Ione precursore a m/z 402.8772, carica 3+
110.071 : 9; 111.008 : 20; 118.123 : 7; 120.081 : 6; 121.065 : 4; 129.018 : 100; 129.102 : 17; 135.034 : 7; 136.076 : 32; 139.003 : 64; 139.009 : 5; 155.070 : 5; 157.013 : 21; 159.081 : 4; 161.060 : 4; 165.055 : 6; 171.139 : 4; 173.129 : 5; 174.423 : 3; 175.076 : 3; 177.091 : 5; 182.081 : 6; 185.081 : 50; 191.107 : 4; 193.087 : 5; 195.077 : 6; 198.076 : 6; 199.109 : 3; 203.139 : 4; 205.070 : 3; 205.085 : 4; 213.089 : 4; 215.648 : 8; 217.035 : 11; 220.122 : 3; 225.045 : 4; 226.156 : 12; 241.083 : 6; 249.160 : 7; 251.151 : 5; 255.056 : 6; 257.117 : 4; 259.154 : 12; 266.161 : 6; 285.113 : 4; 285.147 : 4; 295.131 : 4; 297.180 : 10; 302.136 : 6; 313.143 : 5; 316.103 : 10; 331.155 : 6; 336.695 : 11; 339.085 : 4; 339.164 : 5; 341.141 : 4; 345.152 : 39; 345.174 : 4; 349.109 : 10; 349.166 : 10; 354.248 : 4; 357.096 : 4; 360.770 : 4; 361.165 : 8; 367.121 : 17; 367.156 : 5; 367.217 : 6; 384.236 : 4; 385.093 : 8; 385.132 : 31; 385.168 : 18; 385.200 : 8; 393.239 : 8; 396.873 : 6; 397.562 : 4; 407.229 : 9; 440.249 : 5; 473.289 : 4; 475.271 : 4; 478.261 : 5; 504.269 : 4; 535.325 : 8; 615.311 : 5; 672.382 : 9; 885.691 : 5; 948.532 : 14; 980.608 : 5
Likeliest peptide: EEYIHKPKY (0.90)
Modified residues: none; Theoretical neutral mass: 1205.6081 Da; Precursor error: +1.4 ppm; Share of listed intensity explained: 14%; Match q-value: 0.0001; Source protein: Exosome RNA helicase MTR4 (MTREX, P42285); Residues the ladder does not order: P7-K8
Interpreted peaks: 110.071: imm. H, 136.076: imm. Y, 182.081: y1, 241.083: b2-H2O, 336.695: y5²⁺, 393.239: y6²⁺, 396.873: prec-H2O³⁺, 407.229: y3, 504.269: b8-H2O²⁺, 535.325: y4, 672.382: y5, 948.532: y7

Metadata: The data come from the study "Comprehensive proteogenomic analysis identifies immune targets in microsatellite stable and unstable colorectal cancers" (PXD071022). organism=Homo sapiens. Conditions of this sample: material: primary tumor tissue (sigmoid colon); clinical group: colon adenocarcinoma; extract: HLA class I peptides (W6/32 immunoprecipitation). Measurement was carried out with no protease digestion. Spectrometer: Orbitrap Ascend.